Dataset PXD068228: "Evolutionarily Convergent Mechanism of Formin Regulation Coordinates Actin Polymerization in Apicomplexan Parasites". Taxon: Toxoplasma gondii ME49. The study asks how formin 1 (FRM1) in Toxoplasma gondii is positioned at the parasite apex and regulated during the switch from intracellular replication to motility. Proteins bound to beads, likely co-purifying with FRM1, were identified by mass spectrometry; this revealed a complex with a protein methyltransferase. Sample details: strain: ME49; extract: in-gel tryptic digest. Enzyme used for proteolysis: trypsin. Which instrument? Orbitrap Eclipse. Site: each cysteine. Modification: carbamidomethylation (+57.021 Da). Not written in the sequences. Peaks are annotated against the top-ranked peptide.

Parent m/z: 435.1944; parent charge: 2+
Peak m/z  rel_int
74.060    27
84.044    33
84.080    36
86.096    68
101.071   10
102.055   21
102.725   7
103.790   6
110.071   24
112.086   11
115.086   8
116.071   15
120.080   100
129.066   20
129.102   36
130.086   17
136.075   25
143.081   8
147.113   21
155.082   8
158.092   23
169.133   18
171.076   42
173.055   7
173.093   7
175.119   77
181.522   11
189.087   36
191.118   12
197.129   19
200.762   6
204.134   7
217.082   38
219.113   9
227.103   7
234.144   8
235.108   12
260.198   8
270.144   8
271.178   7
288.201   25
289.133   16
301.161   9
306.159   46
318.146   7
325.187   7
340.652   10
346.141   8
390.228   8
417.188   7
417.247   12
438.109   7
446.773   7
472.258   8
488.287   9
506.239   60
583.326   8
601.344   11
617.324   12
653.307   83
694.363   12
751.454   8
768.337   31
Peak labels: 74.060 is a1 | 84.044 is immonium E-H2O | 102.055 is immonium E | 112.086 is immonium R-NH3 | 120.080 is immonium F | 158.092 is y1-NH3 | 175.119 is y1 | 189.087 is a2 | 191.118 is FA-CO internal | 217.082 is b2 | 219.113 is FA internal | 289.133 is y2-NH3 | 306.159 is y2 | 346.141 is b3-H2O | 417.188 is y3-H2O | 506.239 is y4 | 653.307 is y5 | 768.337 is y6
Proposed sequence: TDFAEMR [firm]
Error: -0.8 ppm | Backbone bonds with an ion: 5 of 6 | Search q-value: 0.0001 | Source protein: DNA-directed RNA polymerase subunit (POLR1A, S8F472) | Protein positions: 2143-2149 | Protein's organism: Toxoplasma gondii | Measured neutral mass: 868.374 Da | Order taken from the database: A4-E5
Probably co-isolated: GSRPGKPVQLTEAEIR (4+), giving 288.201 is y2 | 301.161 is b3 | 417.247 is y3 | 583.326 is b6 | 617.324 is y5